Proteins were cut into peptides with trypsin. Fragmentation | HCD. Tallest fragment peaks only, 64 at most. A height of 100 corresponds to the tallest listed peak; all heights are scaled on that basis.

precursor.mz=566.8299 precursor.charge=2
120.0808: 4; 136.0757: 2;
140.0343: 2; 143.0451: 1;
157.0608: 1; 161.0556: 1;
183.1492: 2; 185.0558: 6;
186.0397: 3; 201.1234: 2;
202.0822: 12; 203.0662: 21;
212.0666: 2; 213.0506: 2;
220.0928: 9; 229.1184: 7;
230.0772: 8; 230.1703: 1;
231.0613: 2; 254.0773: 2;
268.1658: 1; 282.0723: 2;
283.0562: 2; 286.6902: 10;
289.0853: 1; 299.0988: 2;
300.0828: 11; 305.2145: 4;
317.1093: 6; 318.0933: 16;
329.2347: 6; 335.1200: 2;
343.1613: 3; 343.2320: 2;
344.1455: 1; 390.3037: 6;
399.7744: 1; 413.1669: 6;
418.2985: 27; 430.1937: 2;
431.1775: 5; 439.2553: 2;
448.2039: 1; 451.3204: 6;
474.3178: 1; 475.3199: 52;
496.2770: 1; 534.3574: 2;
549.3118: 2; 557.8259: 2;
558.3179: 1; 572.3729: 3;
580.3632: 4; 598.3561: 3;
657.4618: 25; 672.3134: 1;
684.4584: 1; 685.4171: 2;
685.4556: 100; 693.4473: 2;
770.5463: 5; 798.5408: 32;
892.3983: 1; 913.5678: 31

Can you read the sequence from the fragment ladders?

The precursor's neutral mass is 1131.645 Da, given m/z 566.8299 and charge 2+.

y ladder as read from the C-terminus, with water plus a proton (19.018) as the base:
y2 220.0928: +201.0750 = a mass that would fit N + S
y3 335.1200: +115.0272 = D
y4 448.2039: +113.0839 = L/I
Mass difference, last y ion to MH+: 684.45 = a gap (residues unknown)

b ladder (N-terminus first), start = proton (1.007):
b1 418.2985: +417.2912 = L/I with the terminal +304.21
b2 475.3199: +57.0214 = G
b3 572.3729: +97.0530 = P
b4 685.4556: +113.0827 = L/I
b5 798.5408: +113.0852 = L/I
b6 913.5678: +115.0270 = D
MH+ minus water minus the last b ion: 201.07 = a mass that would fit N + S

Sequence with mass gaps: [+304.2071]-LGPLLD[201.0750]. I and L are not distinguished.

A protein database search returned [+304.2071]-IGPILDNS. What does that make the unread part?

201.0750: NS, 201.075 by calculation
Calculated mass 1131.646 Da; observed 1131.645 Da.

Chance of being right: 99%
Fragment annotation:
201.1234: internal LD-28
202.0822: y2-18
203.0662: y2-17
220.0928: y2
229.1184: internal LD
230.0772: internal DN
268.1658: internal GPI
305.2145: tag ion
317.1093: y3-18
318.0933: y3-17
335.1200: y3
343.1613: internal LDN
390.3037: a1
418.2985: b1
430.1937: y4-18
431.1775: y4-17
439.2553: internal PILD
448.2039: y4
475.3199: b2
557.8259: p-18^2
558.3179: p-17^2
572.3729: b3
657.4618: a4
685.4556: b4
770.5463: a5
798.5408: b5
913.5678: b6